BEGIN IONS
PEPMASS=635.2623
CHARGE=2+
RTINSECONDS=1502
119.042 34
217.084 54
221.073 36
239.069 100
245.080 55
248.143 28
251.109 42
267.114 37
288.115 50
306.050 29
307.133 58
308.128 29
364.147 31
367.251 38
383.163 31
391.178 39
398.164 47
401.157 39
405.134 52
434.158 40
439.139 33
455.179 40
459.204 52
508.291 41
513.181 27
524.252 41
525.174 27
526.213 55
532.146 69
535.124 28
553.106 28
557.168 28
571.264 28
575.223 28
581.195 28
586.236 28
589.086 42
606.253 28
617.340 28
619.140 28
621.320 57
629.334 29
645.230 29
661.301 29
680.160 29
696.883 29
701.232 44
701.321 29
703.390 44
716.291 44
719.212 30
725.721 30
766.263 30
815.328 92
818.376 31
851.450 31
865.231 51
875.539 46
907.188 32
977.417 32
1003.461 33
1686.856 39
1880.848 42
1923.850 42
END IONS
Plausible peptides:
#1 DEDGDLVAFSSD (0.99)
Modified residues: none; Formula: C52H76N12O25; Calculated monoisotopic mass: 1268.5045 Da; Mass error: +4.4 ppm; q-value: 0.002; Species: Homo sapiens; Measured neutral mass: 1268.510 Da
Peak labels: 217.084: a2 | 221.073: y2 | 245.080: b2 | 455.179: y4 | 526.213: y5 | 532.146: b5 | 645.230: b6 | 815.328: b8

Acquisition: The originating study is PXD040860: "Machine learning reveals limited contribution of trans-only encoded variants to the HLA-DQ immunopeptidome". The sample was prepared from Homo sapiens. Sample conditions: run type: fraction series; strain: IHW09031; material: HLA-homozygous B lymphoblastoid cells; medium: RPMI with 15% fetal bovine serum and sodium pyruvate; extract: HLA-DQ-bound peptides (SPVL3 antibody affinity eluate); fraction: RP-HPLC fraction 20. Note that the peptides were measured with no protease digestion. Source instrument: TripleTOF 5600.